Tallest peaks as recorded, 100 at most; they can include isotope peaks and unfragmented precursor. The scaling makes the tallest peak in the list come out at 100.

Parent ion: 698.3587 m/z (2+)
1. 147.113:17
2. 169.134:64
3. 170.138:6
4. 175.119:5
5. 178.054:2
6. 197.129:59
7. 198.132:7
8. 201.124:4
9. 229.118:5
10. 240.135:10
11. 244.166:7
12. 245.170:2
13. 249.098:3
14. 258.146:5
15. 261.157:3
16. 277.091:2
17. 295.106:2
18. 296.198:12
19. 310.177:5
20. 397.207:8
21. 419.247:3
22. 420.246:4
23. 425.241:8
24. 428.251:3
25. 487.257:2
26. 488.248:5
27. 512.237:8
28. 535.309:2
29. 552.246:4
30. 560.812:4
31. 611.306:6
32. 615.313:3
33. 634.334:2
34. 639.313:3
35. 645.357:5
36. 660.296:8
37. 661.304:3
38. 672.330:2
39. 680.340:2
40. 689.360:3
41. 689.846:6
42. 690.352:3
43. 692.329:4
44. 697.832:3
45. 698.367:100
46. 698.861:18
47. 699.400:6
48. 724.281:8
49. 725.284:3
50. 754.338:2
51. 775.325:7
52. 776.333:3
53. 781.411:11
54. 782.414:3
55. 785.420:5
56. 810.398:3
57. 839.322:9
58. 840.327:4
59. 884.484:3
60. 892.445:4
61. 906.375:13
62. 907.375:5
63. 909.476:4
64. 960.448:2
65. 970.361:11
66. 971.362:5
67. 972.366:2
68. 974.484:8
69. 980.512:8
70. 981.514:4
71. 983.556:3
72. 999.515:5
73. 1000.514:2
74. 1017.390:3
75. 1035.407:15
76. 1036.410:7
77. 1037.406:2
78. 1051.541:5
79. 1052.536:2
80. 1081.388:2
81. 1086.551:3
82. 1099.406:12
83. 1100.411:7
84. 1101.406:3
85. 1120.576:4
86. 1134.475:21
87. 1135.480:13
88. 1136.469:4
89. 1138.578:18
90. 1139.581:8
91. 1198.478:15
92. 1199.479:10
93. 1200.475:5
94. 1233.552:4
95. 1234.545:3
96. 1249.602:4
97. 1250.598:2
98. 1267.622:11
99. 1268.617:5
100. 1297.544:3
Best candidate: KESAAQGLVDSYK [99%]
Modifications: none
Calculated mass: 1394.7042 Da
Precursor error: -0.9 ppm
Share of listed intensity explained: 37%
Backbone bonds with an ion: 12 of 12
Species: Bombyx mori
Stretches of unproven order: none
Peak annotations: 147.113 y1, 310.177 y2, 397.207 y3, 512.237 y4, 611.306 y5, 781.411 y7, 909.476 y8, 980.512 y9, 1051.541 y10, 1138.578 y11, 1267.622 y12, 258.146 b2, 487.257 b5, 615.313 b6, 672.330 b7, 785.420 b8, 884.484 b9, 999.515 b10, 1086.551 b11, 1249.602 b12, 892.445 y8-17, 1120.576 y11-18, 240.135 b2-18, 689.360 precursor-18^2, 689.846 precursor-17^2, 698.367 precursor^2, 690.352 precursor-17^2 isotope, 782.414 y7 isotope, 981.514 y9 isotope, 1000.514 b10 isotope, 1052.536 y10 isotope, 1139.581 y11 isotope, 1250.598 b12 isotope, 1268.617 y12 isotope

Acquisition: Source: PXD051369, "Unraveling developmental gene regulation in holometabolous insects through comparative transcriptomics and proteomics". Species of origin: Bombyx mori. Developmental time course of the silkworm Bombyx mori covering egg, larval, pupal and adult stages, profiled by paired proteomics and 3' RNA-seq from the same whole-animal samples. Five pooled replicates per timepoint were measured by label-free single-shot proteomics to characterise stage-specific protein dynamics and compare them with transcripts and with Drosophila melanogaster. Conditions of this sample: material: whole animal; time: pupa, day 3 post-pupation; stage: pupa. Proteins were proteolysed with trypsin. Peptides were fragmented with HCD and the spectra were recorded on Orbitrap Exploris 480.